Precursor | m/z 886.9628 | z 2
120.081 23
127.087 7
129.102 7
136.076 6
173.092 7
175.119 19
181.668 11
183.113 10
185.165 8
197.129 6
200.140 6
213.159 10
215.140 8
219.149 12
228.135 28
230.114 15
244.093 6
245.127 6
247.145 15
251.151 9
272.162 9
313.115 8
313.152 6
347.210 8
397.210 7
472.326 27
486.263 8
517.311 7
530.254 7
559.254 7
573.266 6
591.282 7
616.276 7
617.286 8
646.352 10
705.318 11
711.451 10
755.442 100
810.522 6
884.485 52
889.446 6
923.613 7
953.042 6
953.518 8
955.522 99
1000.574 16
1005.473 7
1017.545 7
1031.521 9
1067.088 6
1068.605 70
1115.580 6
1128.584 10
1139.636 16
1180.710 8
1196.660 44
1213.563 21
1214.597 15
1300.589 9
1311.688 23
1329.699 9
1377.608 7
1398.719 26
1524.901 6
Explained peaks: {"175.12": "y1", "472.33": "y4", "755.44": "y7", "884.49": "y8", "955.52": "y9", "1068.61": "y10", "1139.64": "y11", "1196.66": "y12", "1311.69": "y13", "1398.72": "y14", "228.14": "b3", "705.32": "b8", "889.45": "b10", "559.25": "b6-18", "616.28": "b7-18", "200.14": "a3", "219.15": "VF-28 internal", "244.09": "DGA internal", "247.15": "VF internal", "397.21": "PADL internal", "120.08": "Imm-F"}
Putative peptide: AGVFSDGALAEPADLIAR
Estimated confidence: confident, 99%
Calculated monoisotopic mass: 1771.9105 Da; Mass error: +0.3 ppm; Explained intensity: 62%; Bonds covered: 11 of 17; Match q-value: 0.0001; Neutral mass: 1771.911 Da
Likely interfering peptide: TQTLDDVIQLETQLR (2+, m/z 886.97): b2 230.11, y4 517.31, y5 646.35, y8 1000.57, y11 1329.70

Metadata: The sample material stems from Mycobacterium tuberculosis H37Rv. Proteins were cut into peptides with trypsin. Tandem mass spectra were obtained on Orbitrap Eclipse.